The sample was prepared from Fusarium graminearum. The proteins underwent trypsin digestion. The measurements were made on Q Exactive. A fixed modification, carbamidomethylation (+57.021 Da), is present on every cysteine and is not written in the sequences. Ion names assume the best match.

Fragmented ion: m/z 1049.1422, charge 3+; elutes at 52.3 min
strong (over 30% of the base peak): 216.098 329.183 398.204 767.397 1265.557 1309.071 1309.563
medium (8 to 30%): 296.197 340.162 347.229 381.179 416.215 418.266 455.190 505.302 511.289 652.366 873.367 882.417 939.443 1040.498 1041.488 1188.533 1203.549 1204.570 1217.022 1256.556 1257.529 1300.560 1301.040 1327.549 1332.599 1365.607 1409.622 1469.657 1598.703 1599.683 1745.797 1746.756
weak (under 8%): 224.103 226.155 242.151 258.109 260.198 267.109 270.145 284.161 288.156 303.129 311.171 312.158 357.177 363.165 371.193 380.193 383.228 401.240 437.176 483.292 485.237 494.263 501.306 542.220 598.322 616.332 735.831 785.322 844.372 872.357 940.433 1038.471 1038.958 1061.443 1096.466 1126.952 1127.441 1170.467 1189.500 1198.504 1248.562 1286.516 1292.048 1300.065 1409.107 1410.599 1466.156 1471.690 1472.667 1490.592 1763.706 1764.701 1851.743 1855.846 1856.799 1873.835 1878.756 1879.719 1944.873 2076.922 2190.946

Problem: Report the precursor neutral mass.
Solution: 3144.405 Da, obtained as 3 × (m/z − 1.00728).

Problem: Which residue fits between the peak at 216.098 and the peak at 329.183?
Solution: The separation is 113.085, consistent with leucine or isoleucine (L/I) at residue mass 113.084.

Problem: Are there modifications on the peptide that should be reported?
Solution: Yes: deamidation on N22.

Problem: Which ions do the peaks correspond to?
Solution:
y2 +LK	260.20
y3 +S	347.23
y4 +A	418.27
y5 +S	505.30
y6 +F	652.37
y7 +D	767.40
y8 +N[Deamidated]	882.42
y9 +G	939.44
y10 +T	1040.50
y11 +Y	1203.55
y12 +E	1332.60
y13 +H	1469.66
y14 +E	1598.70
y15 +F	1745.80
y16 +Q	1873.84
y17 +A	1944.87
y18 2+ +M	1038.47
y19 +D	2190.95
y22 2+ +GGQ	1217.02
y23 2+ +P	1265.56
y24 2+ +S	1309.07
y25 2+ +I	1365.61
y26 2+ +S	1409.11
b2 +SQ	216.10
b3 +L	329.18
b4 +S	416.22
b6 +IS	616.33
y4-NH3	401.24
y16-H2O	1855.85
y16-NH3	1856.80
y23-H2O 2+	1256.56
y24-H2O 2+	1300.07
y24-NH3 2+	1300.56
b3-H2O	311.17
b3-NH3	312.16
b4-H2O	398.20
b5-H2O	511.29
b6-H2O	598.32
internal QL	242.15
internal EH	267.11
internal SIS-H2O	270.15
internal SIS	288.16
internal PGGQ	340.16
internal PGGQD	455.19
y24 2+ 13C	1309.56

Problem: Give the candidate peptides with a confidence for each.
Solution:
1) SQLSISPGGQDMAQFEHEYTGN[Deamidated]DFSASLK	99%

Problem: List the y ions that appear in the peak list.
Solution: y2, y3, y4, y5, y6, y7, y8, y9, y10, y11, y12, y13, y14, y15, y16, y17, y18, y19, y22, y23, y24, y25 and y26.

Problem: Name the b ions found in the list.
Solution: b2, b3, b4 and b6.